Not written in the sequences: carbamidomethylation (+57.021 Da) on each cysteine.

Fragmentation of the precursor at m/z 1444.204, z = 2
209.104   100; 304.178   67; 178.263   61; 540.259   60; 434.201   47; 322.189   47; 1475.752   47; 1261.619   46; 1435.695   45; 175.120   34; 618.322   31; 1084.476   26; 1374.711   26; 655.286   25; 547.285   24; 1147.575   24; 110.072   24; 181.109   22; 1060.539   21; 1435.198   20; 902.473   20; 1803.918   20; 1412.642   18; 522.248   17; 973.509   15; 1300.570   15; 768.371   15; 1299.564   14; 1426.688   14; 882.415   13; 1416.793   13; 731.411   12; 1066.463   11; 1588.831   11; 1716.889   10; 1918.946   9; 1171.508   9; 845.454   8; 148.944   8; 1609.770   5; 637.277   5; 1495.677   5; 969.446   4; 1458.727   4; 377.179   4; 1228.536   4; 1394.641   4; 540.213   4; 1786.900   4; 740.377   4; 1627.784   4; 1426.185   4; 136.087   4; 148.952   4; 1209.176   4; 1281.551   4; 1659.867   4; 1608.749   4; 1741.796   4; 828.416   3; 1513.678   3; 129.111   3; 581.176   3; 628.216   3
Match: HALW[Dioxidation]DLNSDSGAITLNSSAGNLAIGSDR
Reliability: very likely
Elemental formula: C120H191N37O46
Calculated mass: 2886.3744 Da
Matched intensity: 88%
Cleavages seen: 25 of 27
Source protein: Hypothetical conserved protein (RHE_PA00136, Q2K2M2)
Protein positions: 39-66
Residues the ladder does not order: H1-A2, S26-D27
Peaks accounted for:
| m/z | ion |
|---|---|
| 110.072 | H immonium |
| 175.120 | y1 |
| 181.109 | a2 |
| 209.104 | b2 |
| 304.178 | b3-H2O |
| 322.189 | b3 |
| 377.179 | y3 |
| 434.201 | y4 |
| 522.248 | b4-H2O |
| 540.259 | b4 |
| 547.285 | y5 |
| 618.322 | y6 |
| 637.277 | b5-H2O |
| 655.286 | b5 |
| 731.411 | y7 |
| 740.377 | a6 |
| 768.371 | b6 |
| 845.454 | y8 |
| 882.415 | b7 |
| 902.473 | y9 |
| 969.446 | b8 |
| 973.509 | y10 |
| 1060.539 | y11 |
| 1066.463 | b9-H2O |
| 1084.476 | b9 |
| 1147.575 | y12 |
| 1171.508 | b10 |
| 1228.536 | b11 |
| 1261.619 | y13 |
| 1281.551 | b12-H2O |
| 1299.564 | b12 |
| 1300.570 | b12 iso1 |
| 1374.711 | y14 |
| 1394.641 | b13-H2O |
| 1412.642 | b13 |
| 1435.198 | parent-H2O++ |
| 1435.695 | parent-NH3++ |
| 1458.727 | y15-NH3 |
| 1475.752 | y15 |
| 1495.677 | b14-H2O |
| 1588.831 | y16 |
| 1609.770 | b15-NH3 |
| 1659.867 | y17 |
| 1716.889 | y18 |
| 1786.900 | y19-NH3 |
| 1803.918 | y19 |
| 1918.946 | y20 |

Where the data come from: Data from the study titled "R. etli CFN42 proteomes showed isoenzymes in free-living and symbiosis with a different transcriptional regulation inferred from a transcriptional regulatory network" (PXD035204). This one is from Rhizobium etli CFN 42. Experimental condition: strain: CFN42; material: bacteroids from root nodules; setting: symbiosis with Phaseolus vulgaris; time: 18 days post-inoculation. Protein cleavage by trypsin. Instrument: LTQ; fragmentation: HCD.